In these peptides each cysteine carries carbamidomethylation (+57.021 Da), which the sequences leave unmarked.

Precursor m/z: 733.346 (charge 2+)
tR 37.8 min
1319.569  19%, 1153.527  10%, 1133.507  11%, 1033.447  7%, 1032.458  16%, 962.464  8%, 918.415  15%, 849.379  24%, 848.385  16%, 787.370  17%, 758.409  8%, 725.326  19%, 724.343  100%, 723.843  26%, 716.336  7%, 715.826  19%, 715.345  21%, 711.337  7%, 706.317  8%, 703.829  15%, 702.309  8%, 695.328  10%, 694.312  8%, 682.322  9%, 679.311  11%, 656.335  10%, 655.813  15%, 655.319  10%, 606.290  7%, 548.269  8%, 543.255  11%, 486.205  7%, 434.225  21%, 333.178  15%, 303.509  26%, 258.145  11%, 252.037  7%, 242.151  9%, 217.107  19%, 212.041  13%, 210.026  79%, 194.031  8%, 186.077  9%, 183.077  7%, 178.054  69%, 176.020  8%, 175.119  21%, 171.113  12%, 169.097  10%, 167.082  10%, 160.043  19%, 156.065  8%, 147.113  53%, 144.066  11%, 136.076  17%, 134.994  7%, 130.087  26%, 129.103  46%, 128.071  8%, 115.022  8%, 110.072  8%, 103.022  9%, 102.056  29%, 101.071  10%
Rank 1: [+42.0106]-NRTELMMNTGEK [0.65]; or another sequence or form [0.35]
Ion assignments:
immonium E: 102.056
y1-H2O: 129.103
y1-NH3: 130.087
y1: 147.113
y2-H2O: 258.145
y3: 333.178
y4: 434.225
b4: 543.255
y5: 548.269
y11++: 655.319
b5: 656.335
y6: 679.311
p-H2O++: 724.343
b6: 787.370
b7: 918.415
b8: 1032.458
b9: 1133.507
y10: 1153.527
b11: 1319.569

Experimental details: Sampled organism(s): Cohnella sp. Experimental condition: strain: 56 VKM B-36720; genome: JAZDQE000000000; material: culture supernatant (secretome); extract: in-gel tryptic digest. Digested with trypsin. Spectra were recorded on Q Exactive HF using HCD fragmentation.